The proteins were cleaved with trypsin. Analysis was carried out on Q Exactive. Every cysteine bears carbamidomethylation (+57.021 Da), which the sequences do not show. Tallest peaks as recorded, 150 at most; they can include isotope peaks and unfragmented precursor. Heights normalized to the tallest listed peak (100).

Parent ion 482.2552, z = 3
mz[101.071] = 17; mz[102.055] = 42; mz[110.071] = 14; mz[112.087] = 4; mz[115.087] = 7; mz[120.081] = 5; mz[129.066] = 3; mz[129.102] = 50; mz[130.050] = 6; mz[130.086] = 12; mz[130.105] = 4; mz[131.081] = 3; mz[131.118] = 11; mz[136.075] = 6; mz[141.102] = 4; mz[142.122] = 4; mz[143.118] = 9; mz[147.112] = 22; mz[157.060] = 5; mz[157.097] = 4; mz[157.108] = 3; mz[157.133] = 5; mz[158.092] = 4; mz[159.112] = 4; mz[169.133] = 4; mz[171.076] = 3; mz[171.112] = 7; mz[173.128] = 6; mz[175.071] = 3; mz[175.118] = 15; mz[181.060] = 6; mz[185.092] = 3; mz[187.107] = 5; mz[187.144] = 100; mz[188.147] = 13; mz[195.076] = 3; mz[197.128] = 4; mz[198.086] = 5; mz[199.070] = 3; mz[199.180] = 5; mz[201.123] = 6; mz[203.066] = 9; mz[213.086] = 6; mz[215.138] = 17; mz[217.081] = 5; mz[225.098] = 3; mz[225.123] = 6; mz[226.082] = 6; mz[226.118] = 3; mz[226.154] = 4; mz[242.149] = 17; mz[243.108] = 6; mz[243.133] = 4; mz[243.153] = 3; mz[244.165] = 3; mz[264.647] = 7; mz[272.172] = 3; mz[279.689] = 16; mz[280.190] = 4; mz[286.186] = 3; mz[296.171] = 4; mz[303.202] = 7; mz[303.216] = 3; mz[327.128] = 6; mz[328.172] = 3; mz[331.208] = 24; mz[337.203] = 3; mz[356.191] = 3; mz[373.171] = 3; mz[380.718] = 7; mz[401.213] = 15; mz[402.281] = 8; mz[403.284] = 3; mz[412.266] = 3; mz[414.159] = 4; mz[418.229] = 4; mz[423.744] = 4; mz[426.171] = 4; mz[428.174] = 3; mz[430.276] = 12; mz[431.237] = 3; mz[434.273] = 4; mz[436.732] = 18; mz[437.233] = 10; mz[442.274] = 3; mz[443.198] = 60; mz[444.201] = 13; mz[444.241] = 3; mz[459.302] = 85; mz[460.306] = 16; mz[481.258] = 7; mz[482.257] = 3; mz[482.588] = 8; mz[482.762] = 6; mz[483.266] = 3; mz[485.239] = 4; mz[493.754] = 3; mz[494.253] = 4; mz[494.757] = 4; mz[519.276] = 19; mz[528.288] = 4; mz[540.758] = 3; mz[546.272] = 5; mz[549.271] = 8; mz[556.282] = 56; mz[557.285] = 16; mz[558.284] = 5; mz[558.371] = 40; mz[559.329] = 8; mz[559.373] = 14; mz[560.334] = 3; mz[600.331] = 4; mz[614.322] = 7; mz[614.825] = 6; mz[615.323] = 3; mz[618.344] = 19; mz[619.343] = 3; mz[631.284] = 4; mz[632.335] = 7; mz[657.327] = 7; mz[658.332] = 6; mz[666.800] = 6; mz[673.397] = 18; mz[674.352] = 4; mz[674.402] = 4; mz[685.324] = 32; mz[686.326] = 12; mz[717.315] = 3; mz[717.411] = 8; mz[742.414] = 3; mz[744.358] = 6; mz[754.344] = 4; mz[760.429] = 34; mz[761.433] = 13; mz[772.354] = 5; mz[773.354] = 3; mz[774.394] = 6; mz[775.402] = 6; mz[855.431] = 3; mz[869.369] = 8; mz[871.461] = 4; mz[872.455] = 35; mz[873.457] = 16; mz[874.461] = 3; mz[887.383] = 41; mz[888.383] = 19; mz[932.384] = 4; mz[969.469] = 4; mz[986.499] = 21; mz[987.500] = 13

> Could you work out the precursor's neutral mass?
Neutral mass: 1443.744 Da; formula: (m/z − 1.00728) × 3.

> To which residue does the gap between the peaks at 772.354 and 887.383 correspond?
A difference of 115.029 is observed; it matches aspartate (D), residue mass 115.027.

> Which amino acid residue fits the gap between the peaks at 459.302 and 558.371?
Difference 99.069, in line with valine (V) (residue mass 99.068).

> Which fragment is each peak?
y1 = 147.112, y2 = 303.216, y3 = 402.281, y4 = 459.302, y5 = 558.371, y5++ = 279.689, y6 = 673.397, y6++ = 337.203, y7 = 760.429, y7++ = 380.718, y12+++ = 444.241, b3 = 328.172, b4 = 443.198, b5 = 556.282, b6 = 685.324, b7 = 772.354, b8 = 887.383, y1-H2O = 129.102, y1-NH3 = 130.086, y2-NH3 = 286.186, y4-NH3 = 442.274, y7-H2O = 742.414, y8-H2O = 871.461, b4-NH3 = 426.171, b7-H2O = 754.344, b8-H2O = 869.369, a5 = 528.288, a6 = 657.327, a7 = 744.358, VG internal = 157.097, SD-CO internal = 175.071, ES-H2O internal = 199.070, SD internal = 203.066, ES internal = 217.081, LE-H2O internal = 225.123, LE internal = 243.133, VGVR internal = 412.266, immonium E = 102.055, immonium R-NH3 = 112.087, y1-H2O isotope = 130.105, y5++ isotope = 280.190, y3 isotope = 403.284, b4 isotope = 444.201, y4 isotope = 460.306, b5 isotope = 557.285, b5 2nd isotope = 558.284, y5 isotope = 559.373, a6 isotope = 658.332, y6 isotope = 674.402, b6 isotope = 686.326, y7 isotope = 761.433, b7 isotope = 773.354, b8 isotope = 888.383

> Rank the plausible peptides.
* NRGDLESDVGVRK (secure)
Probable co-eluting peptide: TIIQNPTDQQRK, charge 3, m/z 481.26; its peaks: b2 = 215.138, y4 = 559.329, y5 = 674.352, y6 = 775.402, y7 = 872.455, y8 = 986.499